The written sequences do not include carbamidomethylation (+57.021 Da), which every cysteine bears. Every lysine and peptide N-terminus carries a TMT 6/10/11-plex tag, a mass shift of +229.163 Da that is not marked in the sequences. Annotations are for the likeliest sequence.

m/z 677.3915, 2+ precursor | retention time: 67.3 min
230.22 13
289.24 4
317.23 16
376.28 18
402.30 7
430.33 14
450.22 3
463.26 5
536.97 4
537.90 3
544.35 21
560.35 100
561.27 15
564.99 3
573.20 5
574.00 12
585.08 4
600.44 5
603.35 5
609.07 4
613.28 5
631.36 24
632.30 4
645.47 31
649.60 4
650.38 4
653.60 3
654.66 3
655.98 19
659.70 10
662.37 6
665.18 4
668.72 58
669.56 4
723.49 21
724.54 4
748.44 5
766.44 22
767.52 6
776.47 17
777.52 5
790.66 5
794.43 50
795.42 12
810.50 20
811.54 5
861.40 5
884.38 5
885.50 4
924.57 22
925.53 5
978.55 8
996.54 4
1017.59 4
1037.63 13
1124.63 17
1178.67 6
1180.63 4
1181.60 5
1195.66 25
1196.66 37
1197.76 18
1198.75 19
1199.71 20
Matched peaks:
  376.28 y1
  463.26 y2
  560.35 y3
  723.49 y4
  810.50 y5
  924.57 y6
  1037.63 y7
  317.23 b1
  430.33 b2
  544.35 b3
  631.36 b4
  794.43 b5
  978.55 b7
  613.28 b4-H2O
  776.47 b5-H2O
  289.24 a1
  402.30 a2
  603.35 a4
  766.44 a5
  668.72 precursor-H2O(2+)
  561.27 y3 iso1
  632.30 b4 iso1
  724.54 y4 iso1
  795.42 b5 iso1
  811.54 y5 iso1
  925.53 y6 iso1
Candidates, best first:
1) SLNSYPSK, 99%
Modifications: only the fixed ones | Elemental formula: C55[13C]8H102N12[15N]2O18 | Theoretical neutral mass: 1352.7706 Da | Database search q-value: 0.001 | Protein: Collagen alpha-3(VI) chain (Col6a3, E9PWQ3) | Location: 294-301 | Protein's organism: Mus musculus | Observed mass: 1352.768 Da | Termini: one end was not made by the enzyme | Order not fixed by the main ion series: none

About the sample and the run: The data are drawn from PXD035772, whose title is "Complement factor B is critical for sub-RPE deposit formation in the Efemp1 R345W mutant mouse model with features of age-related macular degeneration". The sample material stems from Mus musculus. Digestion protease: trypsin. Instrument: Orbitrap Fusion Lumos (fragmentation by CID). MS2 resolution: low (0.5 m/z tolerance).